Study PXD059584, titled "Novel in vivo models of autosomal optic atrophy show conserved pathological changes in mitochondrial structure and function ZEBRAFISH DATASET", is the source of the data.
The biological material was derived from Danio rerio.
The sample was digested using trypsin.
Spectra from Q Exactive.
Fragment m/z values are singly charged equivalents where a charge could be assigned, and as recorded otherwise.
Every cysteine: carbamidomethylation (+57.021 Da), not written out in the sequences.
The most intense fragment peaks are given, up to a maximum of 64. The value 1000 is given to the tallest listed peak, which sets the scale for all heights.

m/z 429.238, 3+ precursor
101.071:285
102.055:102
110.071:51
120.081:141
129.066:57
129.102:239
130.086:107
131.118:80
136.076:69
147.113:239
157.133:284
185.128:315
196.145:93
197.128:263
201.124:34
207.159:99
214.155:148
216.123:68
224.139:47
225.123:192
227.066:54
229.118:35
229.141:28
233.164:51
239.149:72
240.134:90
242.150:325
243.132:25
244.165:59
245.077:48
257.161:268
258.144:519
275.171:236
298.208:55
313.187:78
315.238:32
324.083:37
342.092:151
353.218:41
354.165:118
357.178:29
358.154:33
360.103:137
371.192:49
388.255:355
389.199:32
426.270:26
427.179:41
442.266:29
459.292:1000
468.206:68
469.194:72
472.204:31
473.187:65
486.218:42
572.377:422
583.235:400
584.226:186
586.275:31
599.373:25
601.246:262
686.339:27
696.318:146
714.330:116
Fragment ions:
| m/z | ion |
|---|---|
| 101.071 | a(1) |
| 102.055 | E immonium |
| 129.102 | y(1)-H2O |
| 130.086 | y(1)-NH3 |
| 147.113 | y(1) |
| 157.133 | internal LA-CO |
| 185.128 | internal LA |
| 201.124 | internal DL-CO |
| 214.155 | a(2) |
| 224.139 | b(2)-H2O |
| 225.123 | b(2)-NH3 |
| 227.066 | internal ED-H2O |
| 229.118 | internal DL |
| 242.150 | b(2) |
| 243.132 | internal LE |
| 245.077 | internal ED |
| 257.161 | y(2)-H2O |
| 258.144 | y(2)-NH3 |
| 275.171 | y(2) |
| 313.187 | internal ALQ |
| 342.092 | internal EDD-H2O |
| 354.165 | b(3)-NH3 |
| 360.103 | internal EDD |
| 371.192 | b(3) |
| 388.255 | y(3) |
| 426.270 | internal LALQ |
| 442.266 | y(4)-NH3 |
| 459.292 | y(4) |
| 468.206 | b(4)-H2O |
| 469.194 | b(4)-NH3 |
| 473.187 | internal LEDD |
| 486.218 | b(4) |
| 572.377 | y(5) |
| 583.235 | b(5)-H2O |
| 601.246 | b(5) |
| 686.339 | a(6) |
| 696.318 | b(6)-H2O |
| 714.330 | b(6) |
Matches:
  QLEDDLLALQK	secure
Modified residues: none
Formula: C56H96N14O20
Matched intensity: 80%
Bond coverage: 9 of 10
Organism: Danio rerio
Residues whose order the peaks leave open: Q1-L2